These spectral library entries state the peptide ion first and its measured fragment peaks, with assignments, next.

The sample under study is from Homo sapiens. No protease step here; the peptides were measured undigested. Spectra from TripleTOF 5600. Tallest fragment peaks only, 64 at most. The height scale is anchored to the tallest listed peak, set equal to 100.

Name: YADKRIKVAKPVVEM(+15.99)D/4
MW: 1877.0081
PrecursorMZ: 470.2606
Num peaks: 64
119.049 8
129.101 27
134.043 27 y1
136.075 62 immonium Y
169.133 7
195.083 8
197.126 10
207.106 6
207.127 6
213.094 4
217.086 10
229.114 7
231.061 4
235.104 6 b2
312.157 5
321.161 16
328.116 5
346.127 5
350.136 6 b3
350.145 5
400.241 5
445.182 7
445.197 6
447.950 6
454.259 100 precursor-CH4SO^4
454.509 52 precursor-CH4SO^4 iso1
488.968 8
533.331 8
544.260 6 y5-CH4SO
560.988 7
561.005 8
561.337 10
582.685 4
641.306 8
641.325 9
643.379 4
696.494 9
824.569 13
875.487 10
930.513 15
939.585 22
1010.639 7
1045.602 10 b9
1173.705 12
1173.715 19 b10
1173.724 9
1369.805 4
1369.829 8 b12
1468.895 11 b13
1480.866 7
1564.617 7
1579.890 10
1579.935 12 b14-H2O
1585.954 5
1597.925 12
1597.946 28 b14
1650.937 19
1680.975 32 b15-CH4SO
1681.065 7
1744.923 16
1744.955 55
1744.989 42 b15
1796.003 30
1858.973 11
P(correct): 99%